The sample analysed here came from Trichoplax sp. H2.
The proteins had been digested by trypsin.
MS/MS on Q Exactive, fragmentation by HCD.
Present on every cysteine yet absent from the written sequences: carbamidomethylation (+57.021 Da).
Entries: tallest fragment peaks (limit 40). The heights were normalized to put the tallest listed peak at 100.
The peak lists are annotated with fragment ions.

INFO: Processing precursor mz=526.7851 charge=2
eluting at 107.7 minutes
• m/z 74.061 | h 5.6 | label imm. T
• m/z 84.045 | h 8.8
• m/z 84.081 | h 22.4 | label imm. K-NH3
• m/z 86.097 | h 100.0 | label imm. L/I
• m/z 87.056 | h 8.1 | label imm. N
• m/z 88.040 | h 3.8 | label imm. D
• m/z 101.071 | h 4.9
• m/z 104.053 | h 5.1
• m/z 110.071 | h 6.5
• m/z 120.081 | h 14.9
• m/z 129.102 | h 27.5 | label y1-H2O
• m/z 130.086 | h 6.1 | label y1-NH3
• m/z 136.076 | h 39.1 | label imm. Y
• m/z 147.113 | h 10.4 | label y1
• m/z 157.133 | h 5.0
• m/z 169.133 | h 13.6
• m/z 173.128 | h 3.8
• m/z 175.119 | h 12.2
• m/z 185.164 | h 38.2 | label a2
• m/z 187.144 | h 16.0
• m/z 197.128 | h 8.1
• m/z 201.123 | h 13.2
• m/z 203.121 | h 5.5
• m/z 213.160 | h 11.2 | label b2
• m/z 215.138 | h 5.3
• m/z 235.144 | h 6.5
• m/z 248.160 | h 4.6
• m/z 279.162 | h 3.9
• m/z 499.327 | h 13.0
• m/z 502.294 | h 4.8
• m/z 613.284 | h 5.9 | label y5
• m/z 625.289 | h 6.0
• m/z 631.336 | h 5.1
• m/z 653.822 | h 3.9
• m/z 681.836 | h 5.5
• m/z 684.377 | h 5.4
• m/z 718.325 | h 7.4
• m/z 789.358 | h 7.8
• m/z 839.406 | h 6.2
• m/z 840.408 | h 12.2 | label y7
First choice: LVNLYSTDK (90%)
Calculated mass: 1051.5550 Da; Bond coverage: 3 of 8; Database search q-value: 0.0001; From protein: MMS19 nucleotide excision repair protein (TRIADDRAFT_58598, B3S351); Neutral mass: 1051.556 Da; Stretches of unproven order: L1-V2, N3-L4, Y5-D8